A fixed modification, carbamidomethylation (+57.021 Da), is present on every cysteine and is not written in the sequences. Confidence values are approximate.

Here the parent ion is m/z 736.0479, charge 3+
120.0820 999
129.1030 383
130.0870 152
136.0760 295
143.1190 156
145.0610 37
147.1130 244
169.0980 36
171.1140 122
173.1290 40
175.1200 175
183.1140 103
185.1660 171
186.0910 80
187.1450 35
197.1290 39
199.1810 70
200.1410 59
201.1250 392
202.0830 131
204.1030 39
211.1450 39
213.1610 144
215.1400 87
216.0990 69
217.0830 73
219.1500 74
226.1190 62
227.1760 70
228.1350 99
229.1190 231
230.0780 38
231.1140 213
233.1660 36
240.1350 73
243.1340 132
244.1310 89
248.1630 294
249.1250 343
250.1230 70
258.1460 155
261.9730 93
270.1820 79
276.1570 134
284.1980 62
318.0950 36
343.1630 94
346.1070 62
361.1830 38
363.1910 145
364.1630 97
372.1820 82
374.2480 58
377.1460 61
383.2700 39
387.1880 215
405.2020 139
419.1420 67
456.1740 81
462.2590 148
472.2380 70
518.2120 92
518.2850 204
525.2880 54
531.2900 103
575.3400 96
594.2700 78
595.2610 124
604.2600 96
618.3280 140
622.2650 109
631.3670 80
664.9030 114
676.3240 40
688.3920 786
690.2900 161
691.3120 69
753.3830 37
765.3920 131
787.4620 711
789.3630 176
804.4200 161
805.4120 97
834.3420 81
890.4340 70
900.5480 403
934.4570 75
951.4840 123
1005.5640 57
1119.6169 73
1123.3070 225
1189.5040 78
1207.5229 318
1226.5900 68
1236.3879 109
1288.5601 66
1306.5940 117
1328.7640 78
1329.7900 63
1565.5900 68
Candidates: {"IDDKW[Dioxidation]VTDSDVIVGILEEK": "strong, 85%"}
PTMs: dioxidation on W5
Elemental formula: C97H156N22O36
Precursor error: +7.5 ppm
Matched intensity: 41%
Bonds covered: 13 of 18
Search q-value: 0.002
Source protein: Glutathione S-transferase DHAR1, mitochondrial (DHAR1, Q9FWR4)
Location: 65-83
Taxon: Arabidopsis thaliana
Order not fixed by the main ion series: I1-D2, D3-K4, W5-V6, D8-D10
Peak assignments:
147.11 → y1
276.16 → y2
405.20 → y3
518.29 → y4
631.37 → y5
688.39 → y6
787.46 → y7
900.55 → y8
229.12 → b2
472.24 → b4
789.36 → b6
890.43 → b7
1207.52 → b10
604.26 → b10^2
1306.59 → b11
129.10 → y1-18
130.09 → y1-17
258.15 → y2-18
387.19 → y3-18
1189.50 → b10-18
595.26 → b10-18^2
1288.56 → b11-18
201.13 → a2
270.18 → internal-IVG
284.20 → internal-GIL
318.10 → internal-DSD
383.27 → internal-IVGI
419.14 → internal-TDSD

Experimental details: Sample: Arabidopsis thaliana. The sample: strain: Col-0; genotype: wild type; material: seedlings (cotyledons); treatment: lincomycin; time: 6 days after sowing; extract: soluble protein fraction. The proteins were cleaved with trypsin. Note that the instrument was Q Exactive.